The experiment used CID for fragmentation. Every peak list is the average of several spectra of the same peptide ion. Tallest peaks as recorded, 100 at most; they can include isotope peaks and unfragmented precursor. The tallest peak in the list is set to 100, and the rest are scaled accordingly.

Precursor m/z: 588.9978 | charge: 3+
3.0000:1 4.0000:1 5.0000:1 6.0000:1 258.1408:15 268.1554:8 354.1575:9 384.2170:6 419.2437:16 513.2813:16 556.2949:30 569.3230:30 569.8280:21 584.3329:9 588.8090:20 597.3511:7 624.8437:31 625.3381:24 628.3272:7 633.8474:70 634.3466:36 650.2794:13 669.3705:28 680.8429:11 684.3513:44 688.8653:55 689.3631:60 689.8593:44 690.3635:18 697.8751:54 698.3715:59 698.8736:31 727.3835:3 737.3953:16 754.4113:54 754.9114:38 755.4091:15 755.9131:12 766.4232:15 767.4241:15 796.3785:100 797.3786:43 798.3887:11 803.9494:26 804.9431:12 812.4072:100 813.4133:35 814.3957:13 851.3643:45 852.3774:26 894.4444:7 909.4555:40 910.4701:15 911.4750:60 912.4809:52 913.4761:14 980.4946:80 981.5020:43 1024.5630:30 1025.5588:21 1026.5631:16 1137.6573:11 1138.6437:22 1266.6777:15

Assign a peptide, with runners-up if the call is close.
SAVLQELLVQQHLMR
Probability correct: 0.99
Close rivals: none

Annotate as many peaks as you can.
y3 +LMR 419.2437, y4 +H 556.2949, y5 +Q 684.3513, y6 +Q 812.4072, y7 +V 911.4750, y8 +L 1024.5630, y9 +L 1137.6573, y9²⁺ 569.3230, y10 +E 1266.6777, y10²⁺ 633.8474, y11²⁺ +Q 697.8751, y12²⁺ +L 754.4113, y13²⁺ +V 803.9494, b3 +SAV 258.1408, b6 +LQE 628.3272, y7-NH3 894.4444, y10-H2O²⁺ 624.8437, y11-H2O²⁺ 688.8653, y11-NH3²⁺ 689.3631, y9²⁺+i 569.8280, y10-H2O²⁺+i 625.3381, y10²⁺+i 634.3466, y11-NH3²⁺+i 689.8593, y11-NH3²⁺+2i 690.3635, y11²⁺+i 698.3715, y11²⁺+2i 698.8736, y12²⁺+i 754.9114, y12²⁺+2i 755.4091, y12²⁺+3i 755.9131, y6+i 813.4133, y7+i 912.4809, y7+2i 913.4761, y8+i 1025.5588, y8+2i 1026.5631